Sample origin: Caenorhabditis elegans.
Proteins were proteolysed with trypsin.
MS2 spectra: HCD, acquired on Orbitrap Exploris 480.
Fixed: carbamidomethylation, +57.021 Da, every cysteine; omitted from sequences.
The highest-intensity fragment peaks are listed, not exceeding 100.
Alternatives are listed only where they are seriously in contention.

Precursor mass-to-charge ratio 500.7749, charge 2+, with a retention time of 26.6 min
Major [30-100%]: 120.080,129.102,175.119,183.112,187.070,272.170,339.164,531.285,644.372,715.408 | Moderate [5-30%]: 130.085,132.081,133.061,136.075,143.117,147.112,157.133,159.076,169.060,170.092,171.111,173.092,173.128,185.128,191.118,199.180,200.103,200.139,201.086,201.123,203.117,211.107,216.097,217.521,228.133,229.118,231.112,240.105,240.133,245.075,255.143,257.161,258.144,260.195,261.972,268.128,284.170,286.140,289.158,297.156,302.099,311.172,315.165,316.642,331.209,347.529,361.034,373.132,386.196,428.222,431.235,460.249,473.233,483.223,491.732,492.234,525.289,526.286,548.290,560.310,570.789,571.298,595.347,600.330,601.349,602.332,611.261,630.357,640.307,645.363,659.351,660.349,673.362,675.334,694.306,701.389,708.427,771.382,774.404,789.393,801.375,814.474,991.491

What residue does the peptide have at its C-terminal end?
R = arginine.

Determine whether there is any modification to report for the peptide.
No modification to report.

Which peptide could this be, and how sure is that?
#1 EGVALAEGVR (prob. 99%)

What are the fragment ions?
159.076 is a2 | 169.060 is b2-H2O | 175.119 is y1 | 187.070 is b2 | 228.133 is internal-GVA | 257.161 is y2-NH3 | 258.144 is a3 | 268.128 is b3-H2O | 286.140 is b3 | 331.209 is y3 | 339.164 is b4-H2O | 460.249 is y4 | 531.285 is y5 | 644.372 is y6 | 715.408 is y7 | 814.474 is y8

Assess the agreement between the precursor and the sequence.
Computed m/z 500.7747, giving +0.3 ppm error.

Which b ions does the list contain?
b2 and b3.

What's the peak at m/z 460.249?
m/z 460.249 is assigned as y4, that is, the last 4 residues (EGVR), charge 1+.

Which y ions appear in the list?
y1, y3, y4, y5, y6, y7 and y8.